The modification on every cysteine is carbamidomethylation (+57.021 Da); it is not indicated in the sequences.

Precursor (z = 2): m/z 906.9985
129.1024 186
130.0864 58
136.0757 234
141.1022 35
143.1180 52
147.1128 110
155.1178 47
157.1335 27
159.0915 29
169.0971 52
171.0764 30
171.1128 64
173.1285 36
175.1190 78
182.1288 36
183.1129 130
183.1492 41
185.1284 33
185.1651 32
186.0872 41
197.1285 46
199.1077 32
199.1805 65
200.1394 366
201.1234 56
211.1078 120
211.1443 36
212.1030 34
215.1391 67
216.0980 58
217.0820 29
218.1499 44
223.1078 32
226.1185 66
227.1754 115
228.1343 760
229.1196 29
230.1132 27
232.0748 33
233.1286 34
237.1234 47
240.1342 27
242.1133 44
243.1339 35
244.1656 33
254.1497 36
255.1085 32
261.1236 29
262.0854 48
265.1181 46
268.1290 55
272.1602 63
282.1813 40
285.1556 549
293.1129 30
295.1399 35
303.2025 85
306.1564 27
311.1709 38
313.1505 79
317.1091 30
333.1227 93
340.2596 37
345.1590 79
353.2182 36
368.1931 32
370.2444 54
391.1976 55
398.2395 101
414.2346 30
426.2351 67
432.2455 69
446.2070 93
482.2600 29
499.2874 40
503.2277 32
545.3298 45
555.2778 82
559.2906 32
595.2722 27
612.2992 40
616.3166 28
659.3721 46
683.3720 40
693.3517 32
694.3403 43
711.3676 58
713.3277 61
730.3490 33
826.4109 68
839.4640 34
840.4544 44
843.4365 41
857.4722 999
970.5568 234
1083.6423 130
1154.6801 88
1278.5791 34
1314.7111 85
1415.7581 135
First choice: NLGITCALIPTNLEGVK
Certainty: 0.99
Modified residues: only the fixed ones | Formula: C79H137N21O25S | Monoisotopic mass: 1811.9815 Da | Explained intensity: 74% | Bond coverage: 13 of 16 | Taxon: Aliivibrio salmonicida | Order taken from the database: N1-L2, P10-T11, G15-V16
Assignments:
| m/z | ion |
|---|---|
| 147.1128 | y1+ |
| 303.2025 | y3+ |
| 432.2455 | y4+ |
| 545.3298 | y5+ |
| 659.3721 | y6+ |
| 857.4722 | y8+ |
| 970.5568 | y9+ |
| 1083.6423 | y10+ |
| 1154.6801 | y11+ |
| 1314.7111 | y12+ |
| 1415.7581 | y13+ |
| 228.1343 | b2+ |
| 285.1556 | b3+ |
| 398.2395 | b4+ |
| 499.2874 | b5+ |
| 730.3490 | b7+ |
| 843.4365 | b8+ |
| 129.1024 | y1-H2O+ |
| 130.0864 | y1-NH3+ |
| 414.2346 | y4-H2O+ |
| 839.4640 | y8-H2O+ |
| 211.1078 | b2-NH3+ |
| 268.1290 | b3-NH3+ |
| 482.2600 | b5-NH3+ |
| 713.3277 | b7-NH3+ |
| 826.4109 | b8-NH3+ |
| 200.1394 | a2+ |
| 370.2444 | a4+ |
| 143.1180 | LG-CO internal |
| 157.1335 | AL-CO internal |
| 171.1128 | LG internal |
| 183.1492 | IP-CO internal |
| 185.1284 | AL internal |
| 197.1285 | IT-H2O internal |
| 199.1077 | PT internal |
| 199.1805 | LI-CO internal |
| 211.1443 | IP internal |
| 215.1391 | IT internal |
| 216.0980 | TN internal |
| 227.1754 | LI internal |
| 232.0748 | CA internal |
| 243.1339 | LE internal |
| 254.1497 | GIT-H2O internal |
| 262.0854 | TC internal |
| 272.1602 | GIT internal |
| 295.1399 | PTN-H2O internal |
| 313.1505 | PTN internal |
| 333.1227 | TCA internal |
| 345.1590 | CAL internal |
| 426.2351 | IPTN internal |
| 446.2070 | ITCA internal |
| 555.2778 | PTNLE internal |
| 612.2992 | PTNLEG internal |

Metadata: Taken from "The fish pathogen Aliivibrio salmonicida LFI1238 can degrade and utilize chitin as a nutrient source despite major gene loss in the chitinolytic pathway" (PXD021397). The sample comes from Aliivibrio salmonicida LFI1238. Experimental condition: strain: LFI1238; medium: minimal medium with 1% beta-chitin as sole carbon source; time: mid-exponential phase. The peptides come from proteins digested with trypsin. The fragmentation method was HCD, and the measurements were made on Q Exactive.